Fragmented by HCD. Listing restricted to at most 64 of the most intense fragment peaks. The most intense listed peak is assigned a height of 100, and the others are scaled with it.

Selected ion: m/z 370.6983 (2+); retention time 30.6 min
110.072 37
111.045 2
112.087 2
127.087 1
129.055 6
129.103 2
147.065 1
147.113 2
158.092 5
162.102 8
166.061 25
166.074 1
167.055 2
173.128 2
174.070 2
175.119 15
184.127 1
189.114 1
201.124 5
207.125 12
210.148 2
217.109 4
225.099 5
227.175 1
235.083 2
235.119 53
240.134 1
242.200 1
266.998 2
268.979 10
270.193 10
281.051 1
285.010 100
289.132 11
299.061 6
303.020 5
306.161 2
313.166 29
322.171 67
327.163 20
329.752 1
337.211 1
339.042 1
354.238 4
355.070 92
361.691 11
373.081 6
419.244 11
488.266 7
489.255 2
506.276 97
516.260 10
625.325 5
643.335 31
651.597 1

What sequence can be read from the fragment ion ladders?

The neutral mass calculated from the precursor m/z 370.6983 and charge 2+ is 739.382 Da.

For the y series, read from the C-terminus and start from water plus a proton (19.018):
y1 175.119: +156.101 = R
y2 306.161: +131.042 = M
y3 419.244: +113.083 = L/I
y4 506.276: +87.032 = S
y5 643.335: +137.059 = H
Mass difference, last y ion to MH+: 97.05 = P

So the match is PHSIMR, and its mass works out to 739.380 Da. The steps do not tell L from I, so the letters chosen there are not shown by the ladders.

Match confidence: 0.99
Peak labels: y4 506.276, y5 2+ 322.171, b2 235.119, immonium H 110.072, y5 643.335, y5-H2O 2+ 313.166, y1 175.119, a2 207.125, y2-NH3 289.132, precursor-H2O 2+ 361.691, y3 419.244, y4-H2O 488.266, internal HS 225.099, y1-NH3 158.092, internal SI 201.124, y5-H2O 625.325, b2-H2O 217.109, y2 306.161, y4-NH3 489.255, internal SI-CO 173.128, immonium R-NH3 112.087